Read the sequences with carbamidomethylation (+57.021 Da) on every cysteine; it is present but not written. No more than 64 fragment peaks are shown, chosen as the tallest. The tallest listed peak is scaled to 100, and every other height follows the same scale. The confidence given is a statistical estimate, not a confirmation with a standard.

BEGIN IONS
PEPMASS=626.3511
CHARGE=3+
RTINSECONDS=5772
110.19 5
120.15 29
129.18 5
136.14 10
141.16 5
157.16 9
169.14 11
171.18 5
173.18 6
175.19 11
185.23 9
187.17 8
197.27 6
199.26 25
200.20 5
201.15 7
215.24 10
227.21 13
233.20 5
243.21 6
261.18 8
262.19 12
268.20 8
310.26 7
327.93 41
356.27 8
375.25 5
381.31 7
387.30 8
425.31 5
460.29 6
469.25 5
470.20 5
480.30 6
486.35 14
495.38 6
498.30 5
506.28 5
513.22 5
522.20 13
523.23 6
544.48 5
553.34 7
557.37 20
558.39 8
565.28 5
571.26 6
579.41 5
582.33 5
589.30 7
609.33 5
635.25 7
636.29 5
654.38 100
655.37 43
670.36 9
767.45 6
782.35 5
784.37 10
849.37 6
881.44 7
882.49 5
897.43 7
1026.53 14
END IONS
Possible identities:
* LTICTPYFNLPAVLVR	99%
Modifications: only the fixed ones
Monoisotopic mass: 1876.0281 Da
Bonds covered: 10 of 15
Neutral mass: 1876.031 Da
Identified fragments: 120.15 -> imm F | 136.14 -> imm Y | 157.16 -> y1-H2O | 175.19 -> y1 | 187.17 -> a2 | 215.24 -> b2 | 310.26 -> b3-H2O | 327.93 -> y6^2+ | 387.30 -> y3 | 470.20 -> b4-H2O | 486.35 -> y4 | 557.37 -> y5 | 558.39 -> y5 13C | 571.26 -> b5-H2O | 589.30 -> b5 | 654.38 -> y6 | 655.37 -> y6 13C | 767.45 -> y7 | 849.37 -> b7 | 881.44 -> y8

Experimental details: Source organism: Salmonella phage SPN3US. The sample: material: cells; medium: M9CA medium with glucose. Proteins were proteolysed with trypsin. Tandem mass spectra were obtained on Orbitrap Fusion Lumos. Low-resolution MS/MS; allow 0.5 m/z on fragment masses.